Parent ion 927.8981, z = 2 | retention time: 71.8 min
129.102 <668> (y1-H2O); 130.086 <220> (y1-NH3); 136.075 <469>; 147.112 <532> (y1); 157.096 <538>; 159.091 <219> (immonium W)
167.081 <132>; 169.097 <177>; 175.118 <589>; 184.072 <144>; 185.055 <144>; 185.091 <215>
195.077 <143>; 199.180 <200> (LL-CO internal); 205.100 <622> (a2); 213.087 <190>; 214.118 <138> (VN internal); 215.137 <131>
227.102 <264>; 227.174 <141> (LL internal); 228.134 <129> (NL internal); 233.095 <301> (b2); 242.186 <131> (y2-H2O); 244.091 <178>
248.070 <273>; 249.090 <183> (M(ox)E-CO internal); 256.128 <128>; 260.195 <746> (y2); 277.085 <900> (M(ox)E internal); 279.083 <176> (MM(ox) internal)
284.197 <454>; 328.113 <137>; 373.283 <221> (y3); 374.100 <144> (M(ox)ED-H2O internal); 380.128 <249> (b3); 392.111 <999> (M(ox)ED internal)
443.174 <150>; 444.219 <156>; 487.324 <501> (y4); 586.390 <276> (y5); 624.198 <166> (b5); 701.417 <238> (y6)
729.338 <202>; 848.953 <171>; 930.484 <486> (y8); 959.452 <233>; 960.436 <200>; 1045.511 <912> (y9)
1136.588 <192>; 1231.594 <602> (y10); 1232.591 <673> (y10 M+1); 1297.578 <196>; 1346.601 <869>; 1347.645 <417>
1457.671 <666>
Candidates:
  TMM(ox)EDWDNDDVNLLK (weak, 55%)
  TM(ox)MEDWDNDDVNLLK (weak, 45%)

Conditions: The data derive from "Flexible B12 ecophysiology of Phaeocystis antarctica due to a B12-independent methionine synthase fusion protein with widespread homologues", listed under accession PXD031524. The sample material stems from Phaeocystis antarctica. Proteins were subjected to digestion with trypsin. Instrument for these spectra: Q Exactive.